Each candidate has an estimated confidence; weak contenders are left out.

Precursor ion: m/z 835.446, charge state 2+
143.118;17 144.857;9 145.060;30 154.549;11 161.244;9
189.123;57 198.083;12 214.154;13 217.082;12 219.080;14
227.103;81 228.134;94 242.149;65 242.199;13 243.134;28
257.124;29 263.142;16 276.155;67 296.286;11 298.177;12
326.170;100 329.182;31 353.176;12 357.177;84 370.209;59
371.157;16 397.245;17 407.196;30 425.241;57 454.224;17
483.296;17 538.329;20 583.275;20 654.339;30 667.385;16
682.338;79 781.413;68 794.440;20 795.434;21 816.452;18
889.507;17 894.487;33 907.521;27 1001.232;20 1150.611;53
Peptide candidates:
* GGLEPEVVLQQLMSGL 99%
Modifications: none
Chemical formula: C73H124N18O24S
Calculated mass: 1668.8757 Da
Backbone bonds with an ion: 11 of 15
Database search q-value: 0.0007
Organism: Homo sapiens
Measured neutral mass: 1668.877 Da
Ions assigned:
* 189.123 = y2
* 276.155 = y3
* 407.196 = y4
* 228.134 = b3
* 357.177 = b4
* 454.224 = b5
* 583.275 = b6
* 682.338 = b7
* 781.413 = b8
* 894.487 = b9
* 1150.611 = b11
* 329.182 = a4
* 145.060 = internal SG
* 214.154 = internal LQ-CO
* 219.080 = internal MS
* 227.103 = internal EP
* 242.149 = internal LQ
* 243.134 = internal LE
* 257.124 = internal QQ
* 326.170 = internal PEV
* 370.209 = internal LQQ
* 425.241 = internal PEVV
* 483.296 = internal LQQL

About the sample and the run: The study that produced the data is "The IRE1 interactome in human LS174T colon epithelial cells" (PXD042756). The sample comes from Homo sapiens. Conditions of this sample: strain: LS174T; material: colon epithelial cell line. Protease used: trypsin. Acquired on Q Exactive. These are deconvoluted peaks, so an ion of higher charge, the precursor included, can appear at its 1+ m/z.